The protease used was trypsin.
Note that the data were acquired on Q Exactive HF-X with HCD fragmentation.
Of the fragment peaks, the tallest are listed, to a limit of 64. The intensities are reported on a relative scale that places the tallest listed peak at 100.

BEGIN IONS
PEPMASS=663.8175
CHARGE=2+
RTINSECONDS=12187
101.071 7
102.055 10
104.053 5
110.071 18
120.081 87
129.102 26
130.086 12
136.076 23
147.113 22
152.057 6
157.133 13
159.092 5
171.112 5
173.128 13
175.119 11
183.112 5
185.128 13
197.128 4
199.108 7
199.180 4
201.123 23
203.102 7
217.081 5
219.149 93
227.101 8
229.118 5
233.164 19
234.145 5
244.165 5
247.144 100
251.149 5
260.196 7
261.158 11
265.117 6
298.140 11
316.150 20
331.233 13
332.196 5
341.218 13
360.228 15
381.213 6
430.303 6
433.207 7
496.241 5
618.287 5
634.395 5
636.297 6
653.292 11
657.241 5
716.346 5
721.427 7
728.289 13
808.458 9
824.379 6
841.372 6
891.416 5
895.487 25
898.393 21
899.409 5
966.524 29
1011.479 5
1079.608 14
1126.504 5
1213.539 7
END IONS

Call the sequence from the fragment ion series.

Precursor at m/z 663.8175 and 2+, hence neutral mass 1325.620 Da.

Start at 19.018 (water plus a proton) and follow the y series from the C-terminus:
y1 147.113: +128.095 = K
y2 234.145: +87.032 = S
y3 381.213: +147.068 = F
y4 496.241: +115.028 = D
y6 728.289: +232.048 = a gap that may be A + C(+58.01) (this step gives no order)
y7 841.372: +113.083 = L/I
y8 898.393: +57.021 = G
y9 1011.479: +113.086 = L/I
y10 1126.504: +115.025 = D
y11 1213.539: +87.035 = S
Intact peptide (MH+) less the final y ion: 113.09 = L/I

The b-ion series, read from the N-terminus, with a start of 1.007 (one proton):
b2 201.123: +200.116 = a gap that may be L/I + S, or T + V (this step gives no order)
b3 316.150: +115.027 = D

These singly charged ions give only part of the sequence: LSDLGL[232.048 Da]DFSK. Any L could be I.

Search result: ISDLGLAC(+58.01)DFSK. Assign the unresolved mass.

AC(+58.01) weighs 232.052, for the gap of 232.048.
Calculated mass 1325.617 Da; observed 1325.620 Da.

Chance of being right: 99%
Peak labels: F immonium (120.081); y1-H2O (129.102); y1-NH3 (130.086); y1 (147.113); a2 (173.128); b2-H2O (183.112); b2 (201.123); y2 (234.145); b3-H2O (298.140); b3 (316.150); y3 (381.213); y4 (496.241); y6 (728.289); y7 (841.372); y8 (898.393); y9 (1011.479); y10 (1126.504); y11 (1213.539)